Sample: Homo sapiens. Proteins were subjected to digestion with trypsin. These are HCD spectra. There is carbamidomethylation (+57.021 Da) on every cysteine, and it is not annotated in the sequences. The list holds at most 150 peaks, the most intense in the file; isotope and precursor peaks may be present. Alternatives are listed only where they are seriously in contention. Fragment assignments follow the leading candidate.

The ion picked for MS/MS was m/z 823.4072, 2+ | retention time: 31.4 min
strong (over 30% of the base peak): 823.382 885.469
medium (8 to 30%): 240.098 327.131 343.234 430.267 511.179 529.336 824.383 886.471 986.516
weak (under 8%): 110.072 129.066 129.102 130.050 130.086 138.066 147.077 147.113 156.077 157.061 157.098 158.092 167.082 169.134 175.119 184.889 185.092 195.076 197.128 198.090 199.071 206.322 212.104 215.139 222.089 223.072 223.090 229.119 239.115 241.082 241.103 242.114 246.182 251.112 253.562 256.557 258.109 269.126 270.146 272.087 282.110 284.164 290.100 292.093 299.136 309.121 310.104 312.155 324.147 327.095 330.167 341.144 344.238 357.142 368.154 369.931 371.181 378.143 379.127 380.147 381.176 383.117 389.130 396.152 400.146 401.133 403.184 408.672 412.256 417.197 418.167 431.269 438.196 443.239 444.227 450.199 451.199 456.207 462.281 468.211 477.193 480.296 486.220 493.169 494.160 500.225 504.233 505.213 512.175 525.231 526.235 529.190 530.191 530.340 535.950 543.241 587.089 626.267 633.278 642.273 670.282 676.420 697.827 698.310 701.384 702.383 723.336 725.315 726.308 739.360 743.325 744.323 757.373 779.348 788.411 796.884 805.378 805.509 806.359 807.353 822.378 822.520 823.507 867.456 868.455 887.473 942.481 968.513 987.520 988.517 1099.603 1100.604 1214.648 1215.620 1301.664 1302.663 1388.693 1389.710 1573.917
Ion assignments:
y1-H2O	129.102
y1-NH3	130.086
y1	147.113
int PS-CO	157.098
int PS-H2O	167.082
int PV-CO	169.134
int PS	185.092
int PV	197.128
int LT	215.139
int DL	229.119
b2-H2O	240.098
b2-NH3	241.082
b2-H2O M+1	241.103
int PSG	242.114
y2	246.182
b2	258.109
int SSD-H2O	272.087
int SSD	290.100
int DLT-H2O	312.155
b3-H2O	327.131
int DLT	330.167
y3	343.234
y3 M+1	344.238
int PSGD	357.142
int SSDL	403.184
y4-H2O	412.256
int SDLT	417.197
y4	430.267
y4 M+1	431.269
y9²⁺	443.239
int PSGDV	456.207
b5-H2O	529.190
y5	529.336
b5-H2O M+1	530.191
y5 M+1	530.340
int PSGDVS	543.241
b6-H2O	642.273
y7	701.384
y7 M+1	702.383
b7-H2O	743.325
b7-H2O M+1	744.323
y8	788.411
y9-H2O	867.456
y9-H2O M+1	868.455
y9	885.469
y9 M+1	886.471
y9 M+2	887.473
y10-H2O	968.513
y10	986.516
y10 M+1	987.520
y10 M+2	988.517
y11	1099.603
y11 M+1	1100.604
y13	1301.664
y13 M+1	1302.663
y14	1388.693
Putative peptide: EQSSDLTPSGDVSPVK
Confidence: strong
Calculated monoisotopic mass: 1644.7843 Da
Precursor error: +9.5 ppm
Cleavages seen: 12 of 15
Protein match: Microprocessor complex subunit DGCR8 (DGCR8, Q8WYQ5)
Residues: 365-380
Organism: Homo sapiens
Precursor neutral mass: 1644.800 Da
Order taken from the database: E1-Q2, S4-D5, G10-D11